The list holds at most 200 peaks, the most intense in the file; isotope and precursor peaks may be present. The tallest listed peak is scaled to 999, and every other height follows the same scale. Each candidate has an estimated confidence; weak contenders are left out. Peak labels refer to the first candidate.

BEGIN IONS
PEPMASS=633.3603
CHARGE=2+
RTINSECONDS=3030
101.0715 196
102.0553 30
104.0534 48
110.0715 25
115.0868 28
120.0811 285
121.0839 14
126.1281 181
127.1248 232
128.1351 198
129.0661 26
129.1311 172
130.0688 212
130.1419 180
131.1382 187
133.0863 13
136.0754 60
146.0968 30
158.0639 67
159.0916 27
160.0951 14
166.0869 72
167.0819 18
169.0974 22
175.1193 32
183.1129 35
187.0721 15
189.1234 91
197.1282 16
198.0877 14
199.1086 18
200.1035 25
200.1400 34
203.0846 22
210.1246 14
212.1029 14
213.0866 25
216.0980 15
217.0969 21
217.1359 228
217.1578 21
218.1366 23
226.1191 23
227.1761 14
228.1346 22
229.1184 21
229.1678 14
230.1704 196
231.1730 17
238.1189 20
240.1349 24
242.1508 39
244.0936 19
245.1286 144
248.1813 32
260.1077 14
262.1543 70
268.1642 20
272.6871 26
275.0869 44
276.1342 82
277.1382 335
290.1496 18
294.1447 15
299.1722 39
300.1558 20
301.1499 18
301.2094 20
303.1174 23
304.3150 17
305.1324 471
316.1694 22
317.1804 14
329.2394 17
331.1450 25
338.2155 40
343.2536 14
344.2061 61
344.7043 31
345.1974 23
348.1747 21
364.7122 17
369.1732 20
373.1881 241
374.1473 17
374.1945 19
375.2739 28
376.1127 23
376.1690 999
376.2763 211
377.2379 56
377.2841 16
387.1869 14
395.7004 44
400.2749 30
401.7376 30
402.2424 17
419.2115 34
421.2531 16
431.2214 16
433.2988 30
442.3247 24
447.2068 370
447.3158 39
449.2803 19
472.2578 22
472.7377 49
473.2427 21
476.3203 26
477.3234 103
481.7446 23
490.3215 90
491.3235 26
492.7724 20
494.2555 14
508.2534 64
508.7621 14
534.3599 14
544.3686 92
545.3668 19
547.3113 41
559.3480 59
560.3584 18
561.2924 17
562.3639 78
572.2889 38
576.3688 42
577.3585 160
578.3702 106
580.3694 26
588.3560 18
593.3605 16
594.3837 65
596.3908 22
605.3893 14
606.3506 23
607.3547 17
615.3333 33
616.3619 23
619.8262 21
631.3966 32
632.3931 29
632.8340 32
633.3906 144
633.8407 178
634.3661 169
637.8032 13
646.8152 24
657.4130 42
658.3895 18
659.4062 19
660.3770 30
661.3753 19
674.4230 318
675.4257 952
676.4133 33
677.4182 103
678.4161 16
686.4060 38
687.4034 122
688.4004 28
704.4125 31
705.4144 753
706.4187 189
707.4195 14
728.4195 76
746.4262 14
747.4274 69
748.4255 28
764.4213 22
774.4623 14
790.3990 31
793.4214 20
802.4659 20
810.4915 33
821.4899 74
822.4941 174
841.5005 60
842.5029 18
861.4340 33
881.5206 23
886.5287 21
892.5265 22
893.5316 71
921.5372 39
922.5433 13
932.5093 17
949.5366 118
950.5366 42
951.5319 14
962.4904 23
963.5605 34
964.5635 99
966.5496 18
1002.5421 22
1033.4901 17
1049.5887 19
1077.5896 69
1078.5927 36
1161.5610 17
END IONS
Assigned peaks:
imm(Q): 101.0715
imm(F): 120.0811
imm(F) iso1: 121.0839
tag reporter: 126.1281
tag reporter: 127.1248
tag reporter: 128.1351
tag reporter: 129.1311
tag reporter: 130.1419
tag reporter: 131.1382
y2: 189.1234
intact tag: 230.1704
intact tag iso1: 231.1730
y3-H2O: 299.1722
y3-NH3: 300.1558
y3: 317.1804
b1: 377.2379
b2: 490.3215
b2 iso1: 491.3235
b3-H2O: 559.3480
b3: 577.3585
a4: 677.4182
a4 iso1: 678.4161
b4-H2O: 687.4034
b4-H2O iso1: 688.4004
b4: 705.4144
b4 iso1: 706.4187
b4 iso2: 707.4195
b5: 802.4659
a6: 921.5372
a6 iso1: 922.5433
b6-NH3: 932.5093
b6: 949.5366
b6 iso1: 950.5366
b6 iso2: 951.5319
b7: 1077.5896
b7 iso1: 1078.5927
Matches:
1. (+229.16)-FLSQPFQVA | confident, 98%
Mods: a TMT 6/10/11-plex tag on the N-terminus
Monoisotopic mass: 1264.7019 Da
Explained intensity: 29%
Bond coverage: 7 of 8
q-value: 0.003
Observed mass: 1264.706 Da
Specificity: one end was not made by the enzyme
Order not fixed by the main ion series: V8-A9

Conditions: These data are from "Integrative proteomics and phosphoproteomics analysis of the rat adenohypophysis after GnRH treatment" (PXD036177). Material from Rattus norvegicus was analysed. Conditions of this sample: material: adenohypophysis; multiplexed conditions: negative control and GnRH (gonadorelin) treated. Proteins were subjected to digestion with trypsin. Peptides were fragmented with HCD and the spectra were recorded on Q Exactive HF.